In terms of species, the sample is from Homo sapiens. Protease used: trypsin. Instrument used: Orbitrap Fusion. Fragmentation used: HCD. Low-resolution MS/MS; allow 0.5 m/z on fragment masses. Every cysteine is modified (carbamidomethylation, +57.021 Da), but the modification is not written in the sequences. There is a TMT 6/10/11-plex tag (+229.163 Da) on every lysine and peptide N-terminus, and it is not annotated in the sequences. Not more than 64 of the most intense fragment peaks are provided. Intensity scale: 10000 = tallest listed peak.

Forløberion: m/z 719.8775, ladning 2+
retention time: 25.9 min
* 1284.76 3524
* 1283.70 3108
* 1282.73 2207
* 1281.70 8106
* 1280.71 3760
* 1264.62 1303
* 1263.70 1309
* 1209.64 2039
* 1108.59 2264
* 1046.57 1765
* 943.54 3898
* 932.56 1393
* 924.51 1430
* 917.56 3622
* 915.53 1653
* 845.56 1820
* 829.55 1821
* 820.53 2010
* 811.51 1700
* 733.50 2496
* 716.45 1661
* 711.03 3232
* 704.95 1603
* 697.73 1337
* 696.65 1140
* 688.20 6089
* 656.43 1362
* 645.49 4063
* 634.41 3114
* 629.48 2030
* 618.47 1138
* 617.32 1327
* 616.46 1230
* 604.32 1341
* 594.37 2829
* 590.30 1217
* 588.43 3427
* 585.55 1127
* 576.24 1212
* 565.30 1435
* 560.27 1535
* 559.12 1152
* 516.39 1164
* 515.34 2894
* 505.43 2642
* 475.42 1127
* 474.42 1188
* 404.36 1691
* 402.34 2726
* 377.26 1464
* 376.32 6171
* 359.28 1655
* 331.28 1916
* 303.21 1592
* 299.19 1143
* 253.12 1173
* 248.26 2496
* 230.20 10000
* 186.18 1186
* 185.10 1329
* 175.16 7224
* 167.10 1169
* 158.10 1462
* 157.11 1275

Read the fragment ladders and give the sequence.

In neutral form, the 2+ precursor at m/z 719.8775 has a mass of 1437.740 Da.

Reading from the C-terminal end, the y series starts at water plus a proton (19.018):
y1 175.16: +156.14 = R
y? 594.37: +419.21 = unidentified residues
y? 924.51: +330.14 = unidentified residues
y? 1108.59: +184.08 = a gap consistent with A + L/I, or P + S
Final y -> MH+: 330.16 = T with the terminal +229.16

Reading the b ions from the N-terminus, with a proton (1.007) as the start:
b1 331.28: +330.27 = T with the terminal +229.16
b2 402.34: +71.06 = A
b3 515.34: +113.00 = L/I
b4 629.48: +114.14 = N
b5 716.45: +86.97 = S
b6 845.56: +129.11 = E
b7 932.56: +87.00 = S
b8 1046.57: +114.01 = N
Difference between MH+ less water and the last b ion: 374.17 = unidentified residues

From b 1046.57, y 175.16 and the neutral mass: 218.03 = a gap consistent with A + F, or A + M(+15.99), or M + S

What the steps support is TALNSESN[218.03 Da]R; they leave the rest open. I and L are not distinguished.

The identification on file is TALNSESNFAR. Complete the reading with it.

Gap 218.03 -> FA (218.106)
The whole peptide comes to 1437.741 Da, against 1437.740 measured.

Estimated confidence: 99%
Labelled peaks:
  157.11 y1-H2O
  158.10 y1-NH3
  175.16 y1
  303.21 a1
  331.28 b1
  402.34 b2
  515.34 b3
  516.39 b3 M+1
  594.37 y5
  629.48 b4
  711.03 precursor-H2O^2
  716.45 b5
  845.56 b6
  915.53 b7-NH3
  924.51 y8
  932.56 b7
  1046.57 b8
  1108.59 y10